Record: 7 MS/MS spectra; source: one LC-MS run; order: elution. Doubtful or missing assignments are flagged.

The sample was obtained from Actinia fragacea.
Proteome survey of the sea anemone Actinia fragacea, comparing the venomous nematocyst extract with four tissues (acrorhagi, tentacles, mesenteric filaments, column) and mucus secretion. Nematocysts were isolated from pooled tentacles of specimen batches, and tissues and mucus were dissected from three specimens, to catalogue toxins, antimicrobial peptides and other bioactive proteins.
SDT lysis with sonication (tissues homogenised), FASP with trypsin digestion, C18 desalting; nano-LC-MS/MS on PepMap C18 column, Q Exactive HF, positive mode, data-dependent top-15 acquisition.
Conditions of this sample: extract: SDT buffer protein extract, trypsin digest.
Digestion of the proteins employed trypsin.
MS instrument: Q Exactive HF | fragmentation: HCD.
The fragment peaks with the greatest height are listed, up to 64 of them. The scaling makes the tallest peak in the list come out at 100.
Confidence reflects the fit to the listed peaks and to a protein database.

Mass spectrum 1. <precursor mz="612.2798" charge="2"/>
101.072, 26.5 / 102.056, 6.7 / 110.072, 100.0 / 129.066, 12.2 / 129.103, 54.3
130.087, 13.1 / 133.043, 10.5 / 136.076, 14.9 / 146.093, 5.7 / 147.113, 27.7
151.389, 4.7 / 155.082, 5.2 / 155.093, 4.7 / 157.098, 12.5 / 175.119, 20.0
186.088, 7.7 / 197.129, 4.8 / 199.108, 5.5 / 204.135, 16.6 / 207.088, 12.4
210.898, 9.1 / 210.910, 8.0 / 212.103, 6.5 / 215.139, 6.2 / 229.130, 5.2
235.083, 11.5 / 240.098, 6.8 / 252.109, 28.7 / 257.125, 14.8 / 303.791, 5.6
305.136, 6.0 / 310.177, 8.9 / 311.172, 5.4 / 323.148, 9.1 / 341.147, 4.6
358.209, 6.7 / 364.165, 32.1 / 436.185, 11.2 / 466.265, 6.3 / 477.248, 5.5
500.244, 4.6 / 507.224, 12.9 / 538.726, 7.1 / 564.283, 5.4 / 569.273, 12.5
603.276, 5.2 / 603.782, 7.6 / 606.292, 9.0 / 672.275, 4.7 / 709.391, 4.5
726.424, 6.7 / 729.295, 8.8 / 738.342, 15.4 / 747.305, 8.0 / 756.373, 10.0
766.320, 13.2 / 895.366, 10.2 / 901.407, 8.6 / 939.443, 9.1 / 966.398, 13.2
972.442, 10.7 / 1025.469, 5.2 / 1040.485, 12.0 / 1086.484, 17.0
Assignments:
y1	147.113
y2	204.135
y3	364.165
y4	477.248
y5	564.283
y7	738.342
y8	901.407
y9	972.442
y10	1086.484
b2	252.109
b3	323.148
b7	747.305
y1-H2O	129.103
y1-NH3	130.087
b2-NH3	235.083
b3-H2O	305.136
b7-H2O	729.295
prec-H2O++	603.276
NA internal	186.088
NAYS internal	436.185
imm H	110.072
imm C(cam)	133.043
imm Y	136.076
prec-H2O++ isotope	603.782
Possible peptides:
  HNAYSSSIC[Carbamidomethyl]GK	near certain, 99%
Precursor neutral mass: 1222.545 Da
Order not fixed by the main ion series: none

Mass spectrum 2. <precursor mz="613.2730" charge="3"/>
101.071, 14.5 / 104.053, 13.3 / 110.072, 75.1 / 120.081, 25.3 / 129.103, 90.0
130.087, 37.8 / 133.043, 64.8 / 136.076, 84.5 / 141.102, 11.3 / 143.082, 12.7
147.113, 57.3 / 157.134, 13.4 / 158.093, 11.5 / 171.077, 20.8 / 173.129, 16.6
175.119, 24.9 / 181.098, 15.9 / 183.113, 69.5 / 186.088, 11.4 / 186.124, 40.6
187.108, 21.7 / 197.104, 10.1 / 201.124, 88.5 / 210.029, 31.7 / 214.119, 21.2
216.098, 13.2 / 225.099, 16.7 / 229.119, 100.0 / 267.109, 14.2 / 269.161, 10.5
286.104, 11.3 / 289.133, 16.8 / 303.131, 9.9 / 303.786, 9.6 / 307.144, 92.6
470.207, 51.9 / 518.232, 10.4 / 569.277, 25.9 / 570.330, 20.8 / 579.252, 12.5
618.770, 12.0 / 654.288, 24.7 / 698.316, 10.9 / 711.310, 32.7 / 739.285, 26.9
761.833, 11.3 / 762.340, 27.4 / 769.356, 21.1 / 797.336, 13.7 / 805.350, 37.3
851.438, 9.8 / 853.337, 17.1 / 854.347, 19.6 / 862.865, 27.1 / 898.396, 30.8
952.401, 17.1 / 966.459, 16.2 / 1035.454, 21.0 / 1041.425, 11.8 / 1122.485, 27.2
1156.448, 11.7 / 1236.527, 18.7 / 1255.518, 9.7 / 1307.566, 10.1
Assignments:
y1	147.113
y2	307.144
y3	470.207
y4	569.277
y6	769.356
y7	898.396
y8	1035.454
y8++	518.232
y9	1122.485
y10	1236.527
y10++	618.770
y11	1307.566
y11++	654.288
y12++	711.310
y13++	761.833
y14++	805.350
y15++	862.865
b2	229.119
y1-H2O	129.103
y1-NH3	130.087
y2-H2O	289.133
y15-NH3++	854.347
b7-H2O	698.316
a2	201.124
NA-CO internal	158.093
NA internal	186.088
SH-CO internal	197.104
TN internal	216.098
SH internal	225.099
HE internal	267.109
STN internal	303.131
imm H	110.072
imm C(cam)	133.043
imm Y	136.076
Possible peptides:
  LDSTNANSHEGE[Methyl]VYC[Carbamidomethyl]K	likely, 70%
  LDSTNANSHE[Methyl]GEVYC[Carbamidomethyl]K	long shot, 10%
Same sequence; the site is what is uncertain.
Precursor neutral mass: 1836.797 Da

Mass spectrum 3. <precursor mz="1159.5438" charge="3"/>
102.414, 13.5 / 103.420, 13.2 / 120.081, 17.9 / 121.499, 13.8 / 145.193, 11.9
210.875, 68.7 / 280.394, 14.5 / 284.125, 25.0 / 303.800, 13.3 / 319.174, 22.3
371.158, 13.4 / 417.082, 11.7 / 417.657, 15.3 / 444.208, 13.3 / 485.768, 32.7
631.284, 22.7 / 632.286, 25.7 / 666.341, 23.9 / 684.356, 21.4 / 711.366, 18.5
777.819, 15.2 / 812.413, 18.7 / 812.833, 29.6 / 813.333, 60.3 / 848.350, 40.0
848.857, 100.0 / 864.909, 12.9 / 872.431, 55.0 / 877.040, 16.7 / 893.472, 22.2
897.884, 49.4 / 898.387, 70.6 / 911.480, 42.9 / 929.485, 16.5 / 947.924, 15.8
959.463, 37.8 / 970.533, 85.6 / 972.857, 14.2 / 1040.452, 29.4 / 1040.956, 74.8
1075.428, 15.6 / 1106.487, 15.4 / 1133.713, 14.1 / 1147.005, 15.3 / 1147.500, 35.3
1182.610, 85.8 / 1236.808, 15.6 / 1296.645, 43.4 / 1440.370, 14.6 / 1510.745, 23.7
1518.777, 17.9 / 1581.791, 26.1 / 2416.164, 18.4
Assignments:
y3	319.174
y9	970.533
y9++	485.768
y11	1182.610
y12	1296.645
y14	1510.745
y15	1581.791
b14++	777.819
b15++	813.333
b16++	848.857
b17++	898.387
b18++	947.924
b20++	1040.956
b22++	1147.500
imm F	120.081
Possible peptides:
  FN[Deamidated]DGDTISHDAHDQAAVVADVNPDPEVVQVGSR as its M+1 isotope	toss-up, 60%
  FNDGDTISHDAHDQAAVVADVNPDPEVVQVGSR as its M+2 isotope	long shot, 20%
  FNDGDTISHDAHDQ[Deamidated]AAVVADVNPDPEVVQVGSR as its M+1 isotope	long shot, 10%
A deamidated peptide is hard to tell from a heavier isotope of the unmodified one.
Precursor neutral mass: 3475.610 Da (M+1 peak)

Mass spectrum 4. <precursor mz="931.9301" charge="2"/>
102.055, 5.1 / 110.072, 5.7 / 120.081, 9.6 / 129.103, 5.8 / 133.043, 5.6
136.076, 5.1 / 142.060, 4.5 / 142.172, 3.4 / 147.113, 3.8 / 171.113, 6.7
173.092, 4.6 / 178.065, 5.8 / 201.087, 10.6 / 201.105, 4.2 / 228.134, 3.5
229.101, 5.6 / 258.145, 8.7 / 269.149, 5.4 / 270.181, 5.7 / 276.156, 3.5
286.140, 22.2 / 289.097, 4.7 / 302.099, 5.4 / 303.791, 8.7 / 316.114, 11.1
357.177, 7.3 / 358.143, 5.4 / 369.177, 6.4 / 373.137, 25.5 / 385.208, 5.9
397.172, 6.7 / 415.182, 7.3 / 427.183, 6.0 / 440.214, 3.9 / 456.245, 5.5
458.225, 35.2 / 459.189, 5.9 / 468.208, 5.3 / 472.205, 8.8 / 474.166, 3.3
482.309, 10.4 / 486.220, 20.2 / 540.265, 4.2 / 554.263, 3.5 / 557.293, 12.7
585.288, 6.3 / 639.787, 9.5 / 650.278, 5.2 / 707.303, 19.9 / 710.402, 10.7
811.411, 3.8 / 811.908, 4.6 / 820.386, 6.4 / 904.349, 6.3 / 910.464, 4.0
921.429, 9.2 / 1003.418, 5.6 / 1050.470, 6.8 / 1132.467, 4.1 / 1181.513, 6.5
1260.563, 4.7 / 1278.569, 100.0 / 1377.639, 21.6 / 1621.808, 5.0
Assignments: none
Possible peptides: not identified
Precursor neutral mass: 1861.846 Da

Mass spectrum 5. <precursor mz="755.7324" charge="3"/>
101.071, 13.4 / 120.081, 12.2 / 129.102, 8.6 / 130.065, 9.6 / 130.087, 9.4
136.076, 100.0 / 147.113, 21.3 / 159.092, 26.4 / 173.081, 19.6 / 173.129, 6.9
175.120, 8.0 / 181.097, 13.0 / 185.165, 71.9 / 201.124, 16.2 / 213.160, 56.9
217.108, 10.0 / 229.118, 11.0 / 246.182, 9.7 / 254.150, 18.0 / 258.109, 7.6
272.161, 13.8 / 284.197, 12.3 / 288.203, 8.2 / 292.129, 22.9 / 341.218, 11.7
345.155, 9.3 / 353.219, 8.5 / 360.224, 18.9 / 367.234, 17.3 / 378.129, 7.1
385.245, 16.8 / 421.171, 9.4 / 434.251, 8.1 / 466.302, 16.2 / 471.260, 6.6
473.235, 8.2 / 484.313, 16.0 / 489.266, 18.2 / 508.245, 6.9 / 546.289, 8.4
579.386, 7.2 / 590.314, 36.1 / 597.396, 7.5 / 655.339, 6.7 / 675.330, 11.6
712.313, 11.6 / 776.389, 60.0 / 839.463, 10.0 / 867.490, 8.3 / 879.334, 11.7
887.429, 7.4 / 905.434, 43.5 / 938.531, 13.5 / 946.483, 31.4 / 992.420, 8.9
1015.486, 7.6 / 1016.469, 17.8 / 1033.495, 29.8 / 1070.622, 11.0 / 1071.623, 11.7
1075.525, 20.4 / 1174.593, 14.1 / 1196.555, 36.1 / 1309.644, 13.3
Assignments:
y1	147.113
y2	246.182
y3	360.224
y4	489.266
b2	213.160
b3	284.197
b4	385.245
b5	484.313
b6	597.396
y1-H2O	129.102
y1-NH3	130.087
y4-H2O	471.260
y8-NH3++	508.245
b4-H2O	367.234
b5-H2O	466.302
b6-H2O	579.386
b9-H2O	867.490
b10-H2O	938.531
a2	185.165
TV-CO internal	173.129
TV internal	201.124
VE internal	229.118
VAT-H2O internal	254.150
VAT internal	272.161
imm Y	136.076
imm W	159.092
Possible peptides:
  IVATVLSNSALYQ[Deamidated]EWVENVK as its M+1 isotope	likely, 80%
Precursor neutral mass: 2264.175 Da (M+1 peak)

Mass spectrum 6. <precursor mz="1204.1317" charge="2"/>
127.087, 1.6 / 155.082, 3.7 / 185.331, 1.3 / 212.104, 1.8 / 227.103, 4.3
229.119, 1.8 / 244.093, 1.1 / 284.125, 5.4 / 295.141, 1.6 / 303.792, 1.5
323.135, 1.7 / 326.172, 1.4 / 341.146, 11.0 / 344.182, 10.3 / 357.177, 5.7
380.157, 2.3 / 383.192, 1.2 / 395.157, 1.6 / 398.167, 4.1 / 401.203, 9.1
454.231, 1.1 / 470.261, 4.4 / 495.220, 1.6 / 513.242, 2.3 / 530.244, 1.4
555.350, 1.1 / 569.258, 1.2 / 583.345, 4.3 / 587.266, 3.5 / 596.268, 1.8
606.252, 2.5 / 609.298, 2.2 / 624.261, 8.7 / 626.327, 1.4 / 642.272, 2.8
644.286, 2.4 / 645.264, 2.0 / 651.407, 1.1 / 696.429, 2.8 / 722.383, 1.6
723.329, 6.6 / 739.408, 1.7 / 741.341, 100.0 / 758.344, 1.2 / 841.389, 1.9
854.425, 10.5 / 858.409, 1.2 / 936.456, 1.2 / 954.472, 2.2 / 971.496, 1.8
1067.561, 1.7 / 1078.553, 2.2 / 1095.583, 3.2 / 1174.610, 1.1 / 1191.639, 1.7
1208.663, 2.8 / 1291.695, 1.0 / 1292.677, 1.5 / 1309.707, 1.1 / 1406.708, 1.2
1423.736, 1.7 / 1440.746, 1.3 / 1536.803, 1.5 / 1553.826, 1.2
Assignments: none
Possible peptides: unassigned
Precursor neutral mass: 2406.249 Da

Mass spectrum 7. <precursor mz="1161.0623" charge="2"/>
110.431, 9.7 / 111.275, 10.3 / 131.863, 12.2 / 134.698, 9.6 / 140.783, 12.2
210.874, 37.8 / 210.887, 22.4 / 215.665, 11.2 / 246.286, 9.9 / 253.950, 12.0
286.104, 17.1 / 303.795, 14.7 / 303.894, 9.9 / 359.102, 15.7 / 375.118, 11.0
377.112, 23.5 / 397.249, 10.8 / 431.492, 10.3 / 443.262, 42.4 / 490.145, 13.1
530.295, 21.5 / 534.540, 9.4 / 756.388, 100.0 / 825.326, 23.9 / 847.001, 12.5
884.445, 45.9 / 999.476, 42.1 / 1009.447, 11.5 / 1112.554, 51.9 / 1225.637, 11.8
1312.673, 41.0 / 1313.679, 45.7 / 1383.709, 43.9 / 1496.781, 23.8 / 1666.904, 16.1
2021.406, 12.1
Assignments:
y4	443.262
y5	530.295
y7	756.388
y9	884.445
y10	999.476
y11	1112.554
y12	1225.637
y13	1312.673
y14	1383.709
y15	1496.781
y17	1666.904
b3	377.112
b7	825.326
b9	1009.447
b3-H2O	359.102
b4-H2O	490.145
y13 isotope	1313.679
Possible peptides:
  DC[Carbamidomethyl]TMFGLLASIIDGAPESPQAK	near certain, 99%
Precursor neutral mass: 2320.110 Da
Order not fixed by the main ion series: D1-T3, M4-F5, G6-L7, G14-A15, P16-E17, P19-K22